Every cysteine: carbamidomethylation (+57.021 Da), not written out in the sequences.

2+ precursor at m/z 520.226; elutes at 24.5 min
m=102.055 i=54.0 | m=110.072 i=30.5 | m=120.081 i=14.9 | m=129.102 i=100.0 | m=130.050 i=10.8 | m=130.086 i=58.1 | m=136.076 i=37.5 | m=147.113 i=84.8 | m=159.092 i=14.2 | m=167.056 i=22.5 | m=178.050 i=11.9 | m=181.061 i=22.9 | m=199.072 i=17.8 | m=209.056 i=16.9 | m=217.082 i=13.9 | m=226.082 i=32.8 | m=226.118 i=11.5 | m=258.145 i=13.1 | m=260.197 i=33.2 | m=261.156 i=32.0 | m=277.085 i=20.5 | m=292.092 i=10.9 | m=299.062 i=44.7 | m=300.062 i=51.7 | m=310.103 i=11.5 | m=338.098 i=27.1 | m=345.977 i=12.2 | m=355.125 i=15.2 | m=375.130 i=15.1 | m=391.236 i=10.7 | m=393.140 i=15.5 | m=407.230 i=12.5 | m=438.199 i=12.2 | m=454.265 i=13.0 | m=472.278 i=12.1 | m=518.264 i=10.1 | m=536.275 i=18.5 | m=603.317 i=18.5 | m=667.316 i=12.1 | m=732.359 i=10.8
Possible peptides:
1) ENEMEM[Oxidation]IK - 0.98
Modified residues: oxidation on M6
Molecular formula: C41H70N10O17S2
Calculated monoisotopic mass: 1038.4362 Da
Bond coverage: 5 of 7
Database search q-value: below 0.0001
Protein: Cholinesterase (Bche, Q03311)
Organism: Mus musculus
Neutral mass: 1038.437 Da
Marked peaks: 147.113 = y1 | 260.197 = y2 | 407.230 = y3 | 536.275 = y4 | 667.316 = y5 | 129.102 = y1-H2O | 130.086 = y1-NH3 | 472.278 = y4-CH4SO | 518.264 = y4-H2O | 603.317 = y5-CH4SO | 732.359 = y6-CH4SO | 226.082 = b2-H2O | 355.125 = b3-H2O | 102.055 = a1

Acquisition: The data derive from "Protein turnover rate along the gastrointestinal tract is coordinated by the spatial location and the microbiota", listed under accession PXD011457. The sample is from Mus musculus. Experimental condition: fraction: SAX fraction pH 3. Digestion: trypsin. Fragmentation: HCD.